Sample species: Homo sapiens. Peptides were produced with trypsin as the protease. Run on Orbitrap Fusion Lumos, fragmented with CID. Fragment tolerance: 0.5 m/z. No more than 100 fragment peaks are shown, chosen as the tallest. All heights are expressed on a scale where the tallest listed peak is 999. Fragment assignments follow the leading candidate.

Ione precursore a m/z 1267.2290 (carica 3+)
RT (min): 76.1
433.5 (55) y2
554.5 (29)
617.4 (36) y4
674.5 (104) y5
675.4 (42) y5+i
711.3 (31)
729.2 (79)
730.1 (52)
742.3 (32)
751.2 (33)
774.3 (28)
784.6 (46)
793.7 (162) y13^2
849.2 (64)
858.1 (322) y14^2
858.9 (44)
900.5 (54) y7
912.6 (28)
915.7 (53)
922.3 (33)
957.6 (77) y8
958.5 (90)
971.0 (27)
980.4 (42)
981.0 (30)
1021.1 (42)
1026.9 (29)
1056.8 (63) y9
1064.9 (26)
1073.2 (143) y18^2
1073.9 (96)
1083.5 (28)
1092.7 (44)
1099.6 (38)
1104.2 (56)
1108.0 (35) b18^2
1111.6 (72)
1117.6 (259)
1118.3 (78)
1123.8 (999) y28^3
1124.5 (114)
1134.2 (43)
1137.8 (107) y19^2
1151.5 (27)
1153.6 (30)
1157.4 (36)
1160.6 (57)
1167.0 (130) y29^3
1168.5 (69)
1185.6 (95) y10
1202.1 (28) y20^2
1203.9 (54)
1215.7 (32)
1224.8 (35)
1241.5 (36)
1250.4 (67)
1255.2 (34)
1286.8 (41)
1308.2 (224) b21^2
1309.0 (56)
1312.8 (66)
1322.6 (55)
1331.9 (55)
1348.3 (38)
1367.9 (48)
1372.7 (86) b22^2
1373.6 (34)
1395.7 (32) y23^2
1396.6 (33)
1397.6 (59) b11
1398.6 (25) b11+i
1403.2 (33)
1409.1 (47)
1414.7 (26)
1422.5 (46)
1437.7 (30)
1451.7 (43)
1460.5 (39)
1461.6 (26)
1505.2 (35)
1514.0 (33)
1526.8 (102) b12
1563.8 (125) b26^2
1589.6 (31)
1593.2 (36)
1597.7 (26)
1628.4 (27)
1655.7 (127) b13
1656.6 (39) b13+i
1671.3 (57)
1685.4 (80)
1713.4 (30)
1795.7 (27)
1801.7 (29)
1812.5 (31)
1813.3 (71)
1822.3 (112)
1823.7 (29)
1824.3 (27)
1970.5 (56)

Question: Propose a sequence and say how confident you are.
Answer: (ac)-MEEPPVREEEEEEGEEDEERDEVGPEGALGK(tmt)
Match confidence: 99%
Runners-up: none

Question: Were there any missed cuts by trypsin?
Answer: No cut occurred after R7 and R20, so the count is 2.

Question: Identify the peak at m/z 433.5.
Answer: The annotation at m/z 433.5 is y2, which stands for the last 2 residues (GK), charge 1+.

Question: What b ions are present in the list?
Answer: b11, b12, b13, b18, b21, b22 and b26.